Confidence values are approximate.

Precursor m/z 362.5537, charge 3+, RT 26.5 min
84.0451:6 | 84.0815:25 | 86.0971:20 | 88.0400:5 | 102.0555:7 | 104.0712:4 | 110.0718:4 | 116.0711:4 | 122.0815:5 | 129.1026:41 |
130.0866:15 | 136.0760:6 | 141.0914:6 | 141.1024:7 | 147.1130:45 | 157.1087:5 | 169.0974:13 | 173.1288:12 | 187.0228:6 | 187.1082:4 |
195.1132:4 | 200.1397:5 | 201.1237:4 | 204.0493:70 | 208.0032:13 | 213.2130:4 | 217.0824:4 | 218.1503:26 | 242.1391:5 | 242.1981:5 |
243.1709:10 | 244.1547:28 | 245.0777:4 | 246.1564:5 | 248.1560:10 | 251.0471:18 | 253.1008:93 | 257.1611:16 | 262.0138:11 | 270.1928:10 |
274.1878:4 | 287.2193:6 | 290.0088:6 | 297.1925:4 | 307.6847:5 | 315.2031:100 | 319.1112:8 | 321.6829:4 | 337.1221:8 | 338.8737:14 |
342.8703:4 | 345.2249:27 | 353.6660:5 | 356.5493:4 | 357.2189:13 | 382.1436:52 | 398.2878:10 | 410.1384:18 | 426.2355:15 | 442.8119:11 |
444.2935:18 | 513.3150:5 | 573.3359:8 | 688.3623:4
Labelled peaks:
246.1564	y2 +RA
345.2249	y3 +V
444.2935	y4 +V
573.3359	y5 +E
688.3623	y6 +D
270.1928	b2 +RL
398.2878	b3 +K
513.3150	b4 +D
257.1611	b4^2+
321.6829	b5^2+ +E
248.1560	b4-H2O^2+
242.1981	a2
356.5493	precursor-H2O^3+
84.0451	imm E-H2O
84.0815	imm K-NH3
86.0971	imm L/I
88.0400	imm D
102.0555	imm E
Suggested sequence: RLKDEVVRA - confident, 99%
Formula: C46H84N16O14; Calculated monoisotopic mass: 1084.6353 Da; Cleavages seen: 6 of 8; Protein match: Structural maintenance of chromosomes protein 1A (SMC1A, Q14683); Organism: Homo sapiens; Observed mass: 1084.639 Da; Residues the ladder does not order: R1-L2, R8-A9

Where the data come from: Species sampled: Homo sapiens. Experimental condition: strain: HAP1; material: cultured cells; extract: HLA class I immunopeptides (W6/32 immunoprecipitation). No protease was added before measurement. Spectra from Q Exactive HF, fragmentation method HCD.